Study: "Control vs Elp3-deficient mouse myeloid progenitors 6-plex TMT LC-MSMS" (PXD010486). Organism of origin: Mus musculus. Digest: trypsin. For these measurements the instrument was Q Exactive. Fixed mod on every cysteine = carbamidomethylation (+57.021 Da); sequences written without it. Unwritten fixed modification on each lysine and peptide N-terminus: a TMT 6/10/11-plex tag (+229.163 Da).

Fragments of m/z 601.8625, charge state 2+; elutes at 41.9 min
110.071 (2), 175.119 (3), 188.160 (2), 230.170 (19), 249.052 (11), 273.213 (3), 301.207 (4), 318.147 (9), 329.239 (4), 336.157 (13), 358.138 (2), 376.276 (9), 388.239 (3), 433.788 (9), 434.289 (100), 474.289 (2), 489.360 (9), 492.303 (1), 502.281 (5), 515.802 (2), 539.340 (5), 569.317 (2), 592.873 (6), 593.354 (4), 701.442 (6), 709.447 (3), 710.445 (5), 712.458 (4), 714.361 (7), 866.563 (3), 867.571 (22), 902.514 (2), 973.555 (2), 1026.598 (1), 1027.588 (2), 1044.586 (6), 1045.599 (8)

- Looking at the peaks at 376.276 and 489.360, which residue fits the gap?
  The difference is 113.084, which corresponds to leucine or isoleucine (L/I), residue mass 113.084.

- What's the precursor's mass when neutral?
  By the relation M = (m/z − 1.00728) × 2, M is 1201.710 Da.

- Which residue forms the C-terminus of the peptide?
  Residue: lysine (K).

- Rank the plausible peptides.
  ASNPDLK, high, 98%

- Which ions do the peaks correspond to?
  tag ion 230.170; y2 489.360; y1 376.276; b5 714.361; y4 701.442; b3 502.281; b1 301.207; p-17^2 593.354; b2 388.239; a1 273.213; y6 902.514; a3 474.289

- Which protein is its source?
  SWI/SNF-related matrix-associated actin-dependent regulator of chromatin subfamily E member 1 (Smarce1, O54941), residues 86 to 92.

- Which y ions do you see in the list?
  y1, y2, y4 and y6.

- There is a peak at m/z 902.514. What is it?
  m/z 902.514 is identified as y6, representing the last 6 residues (SNPDLK), charge 1+.

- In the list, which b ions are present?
  b1, b2, b3 and b5.